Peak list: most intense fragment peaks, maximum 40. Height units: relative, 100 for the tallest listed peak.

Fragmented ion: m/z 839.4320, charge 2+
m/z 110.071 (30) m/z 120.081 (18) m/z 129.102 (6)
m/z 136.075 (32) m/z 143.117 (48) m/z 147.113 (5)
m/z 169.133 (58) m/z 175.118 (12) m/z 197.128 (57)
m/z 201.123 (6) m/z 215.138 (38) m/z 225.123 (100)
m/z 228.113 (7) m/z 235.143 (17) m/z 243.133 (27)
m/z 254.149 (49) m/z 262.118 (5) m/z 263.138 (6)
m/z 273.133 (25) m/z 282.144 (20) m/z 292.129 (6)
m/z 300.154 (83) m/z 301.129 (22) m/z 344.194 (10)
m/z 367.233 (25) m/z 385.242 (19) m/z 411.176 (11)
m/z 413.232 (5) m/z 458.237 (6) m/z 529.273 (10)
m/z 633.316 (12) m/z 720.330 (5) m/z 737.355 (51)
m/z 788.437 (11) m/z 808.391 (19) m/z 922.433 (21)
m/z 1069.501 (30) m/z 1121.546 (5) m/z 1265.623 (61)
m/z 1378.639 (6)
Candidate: ELGIPVFNAPYSNTR, secure
Chemical formula: C76H116N20O23
Mass error: -1.7 ppm
Backbone bonds with an ion: 8 of 14
Precursor neutral mass: 1676.849 Da
Residues whose order the peaks leave open: E1-L2, P5-V6, P10-T14
Ions assigned:
- y1, 175.12
- y6, 737.36
- y7, 808.39
- y8, 922.43
- y9, 1069.50
- y11, 1265.62
- y11^2, 633.32
- b2, 243.13
- b3, 300.15
- y6-NH3, 720.33
- b2-H2O, 225.12
- b3-H2O, 282.14
- a2, 215.14
- int. PV-CO, 169.13
- int. PV, 197.13
- int. FN, 262.12
- int. PVF, 344.19
- int. GIPV, 367.23
- int. PVFN, 458.24
- int. PVFNA, 529.27
- immonium F, 120.08
- immonium Y, 136.08

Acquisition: Cleaved with trypsin. Measured on Q Exactive (HCD).